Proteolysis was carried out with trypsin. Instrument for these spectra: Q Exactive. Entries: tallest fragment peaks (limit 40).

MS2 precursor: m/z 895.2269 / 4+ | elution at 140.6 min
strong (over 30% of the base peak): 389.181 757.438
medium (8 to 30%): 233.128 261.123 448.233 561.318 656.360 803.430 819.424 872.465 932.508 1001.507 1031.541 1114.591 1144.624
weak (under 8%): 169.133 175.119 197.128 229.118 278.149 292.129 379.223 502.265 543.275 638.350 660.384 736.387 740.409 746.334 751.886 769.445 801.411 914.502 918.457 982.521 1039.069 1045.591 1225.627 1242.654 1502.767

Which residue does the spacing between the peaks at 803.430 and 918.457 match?
The match is aspartate (D): gap 115.027, residue mass 115.027.

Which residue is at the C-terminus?
R (arginine).

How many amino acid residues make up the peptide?
30 residues.

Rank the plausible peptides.
#1 LDADKIFDLLPVKETTYIPYQLEDPVLC(+57.02)LR	very strong, 99%

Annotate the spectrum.
mz,ion
169.133,internal PV-CO
175.119,y1
197.128,internal PV
229.118,b2
233.128,internal PY-CO
261.123,internal PY
292.129,internal YQ
379.223,y6²⁺
389.181,internal PYQ
448.233,y3
502.265,internal IPYQ
543.275,b5
561.318,y4
638.350,b6-H2O
656.360,b6
660.384,y5
740.409,y6-NH3
746.334,internal PYQLED
751.886,y12²⁺
757.438,y6
803.430,b7
872.465,y7
918.457,b8
1001.507,y8
1031.541,b9
1114.591,y9
1144.624,b10
1225.627,y10-NH3
1242.654,y10
1502.767,y12

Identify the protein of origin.
Alpha-2-macroglobulin isoform X1 (LOC106612536, A0ABM3FAW8), residues 629 to 658.

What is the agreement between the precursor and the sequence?
By calculation the m/z is 895.2270, which means an error of -0.1 ppm.

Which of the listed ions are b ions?
b2, b5, b6, b7, b8, b9 and b10.

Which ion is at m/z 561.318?
m/z 561.318 = y4; the last 4 residues (LCLR), charge 1+.